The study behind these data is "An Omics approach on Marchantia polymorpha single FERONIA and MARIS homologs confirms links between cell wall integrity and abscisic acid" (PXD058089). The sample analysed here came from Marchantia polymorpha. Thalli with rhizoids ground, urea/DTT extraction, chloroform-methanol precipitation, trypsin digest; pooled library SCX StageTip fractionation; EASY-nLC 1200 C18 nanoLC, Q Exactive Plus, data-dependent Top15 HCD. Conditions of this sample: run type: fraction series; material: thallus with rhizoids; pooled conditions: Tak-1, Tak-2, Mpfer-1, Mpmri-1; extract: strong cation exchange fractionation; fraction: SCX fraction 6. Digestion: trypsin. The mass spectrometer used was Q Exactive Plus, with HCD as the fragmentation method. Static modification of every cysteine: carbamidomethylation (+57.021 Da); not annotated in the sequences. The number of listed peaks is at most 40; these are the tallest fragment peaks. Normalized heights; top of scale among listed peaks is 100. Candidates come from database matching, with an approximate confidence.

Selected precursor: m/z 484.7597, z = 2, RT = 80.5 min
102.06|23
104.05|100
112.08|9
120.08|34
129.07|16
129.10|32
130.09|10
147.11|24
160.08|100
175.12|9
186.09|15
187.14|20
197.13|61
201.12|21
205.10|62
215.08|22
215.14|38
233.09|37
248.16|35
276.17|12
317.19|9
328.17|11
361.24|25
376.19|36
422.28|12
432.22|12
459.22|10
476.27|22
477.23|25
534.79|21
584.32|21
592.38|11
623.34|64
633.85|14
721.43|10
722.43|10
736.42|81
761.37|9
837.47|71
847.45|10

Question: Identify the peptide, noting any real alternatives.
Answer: MTLFDITK [0.99]

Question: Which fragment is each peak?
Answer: 147.11 [y1 +K]; 248.16 [y2 +T]; 361.24 [y3 +I]; 476.27 [y4 +D]; 623.34 [y5 +F]; 736.42 [y6 +L]; 837.47 [y7 +T]; 233.09 [b2 +MT]; 129.10 [y1-H2O]; 130.09 [y1-NH3]; 215.08 [b2-H2O]; 328.17 [b3-H2O]; 205.10 [a2]; 187.14 [internal TL-CO]; 197.13 [internal TL-H2O]; 215.14 [internal TL]; 376.19 [internal LFD]; 477.23 [internal TLFD]; 104.05 [immonium M]; 120.08 [immonium F]

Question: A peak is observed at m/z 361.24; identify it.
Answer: m/z 361.24: y3, the last 3 residues (ITK), charge 1+.

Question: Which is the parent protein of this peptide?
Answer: Probable ATP-dependent 6-phosphofructokinase (AXG93_2528s1340, A0A176WNN5), residues 297 to 304.